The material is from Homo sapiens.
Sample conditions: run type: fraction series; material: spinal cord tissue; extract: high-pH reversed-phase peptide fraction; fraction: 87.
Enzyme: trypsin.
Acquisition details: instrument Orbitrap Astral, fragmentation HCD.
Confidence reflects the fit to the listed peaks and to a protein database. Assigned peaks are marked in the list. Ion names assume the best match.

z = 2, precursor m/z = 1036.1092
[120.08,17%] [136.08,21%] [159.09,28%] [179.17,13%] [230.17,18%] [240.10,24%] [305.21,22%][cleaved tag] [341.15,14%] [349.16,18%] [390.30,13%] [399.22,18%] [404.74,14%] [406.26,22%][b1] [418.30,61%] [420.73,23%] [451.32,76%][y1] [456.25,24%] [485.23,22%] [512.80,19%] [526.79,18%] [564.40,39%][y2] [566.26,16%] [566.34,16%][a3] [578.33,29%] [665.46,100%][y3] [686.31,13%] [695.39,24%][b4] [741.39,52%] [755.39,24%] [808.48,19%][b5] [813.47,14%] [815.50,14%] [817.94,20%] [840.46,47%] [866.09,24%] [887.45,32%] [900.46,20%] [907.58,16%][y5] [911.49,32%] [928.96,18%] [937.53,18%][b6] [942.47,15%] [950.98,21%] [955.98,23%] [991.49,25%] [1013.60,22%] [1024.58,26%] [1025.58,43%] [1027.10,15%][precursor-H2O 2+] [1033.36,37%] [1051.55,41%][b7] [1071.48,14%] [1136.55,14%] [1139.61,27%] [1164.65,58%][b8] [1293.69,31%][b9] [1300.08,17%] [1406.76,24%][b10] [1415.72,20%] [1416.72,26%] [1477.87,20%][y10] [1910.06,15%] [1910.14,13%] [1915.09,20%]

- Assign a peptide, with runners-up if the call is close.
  {"(tmtpro)-TSTTIENIEITIK(tmtpro)": "99%"}

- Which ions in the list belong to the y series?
  y1, y2, y3, y5 and y10.

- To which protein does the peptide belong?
  Gamma-adducin (ADD3, Q9UEY8), residues 651 to 663.

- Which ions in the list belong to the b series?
  b1, b4, b5, b6, b7, b8, b9 and b10.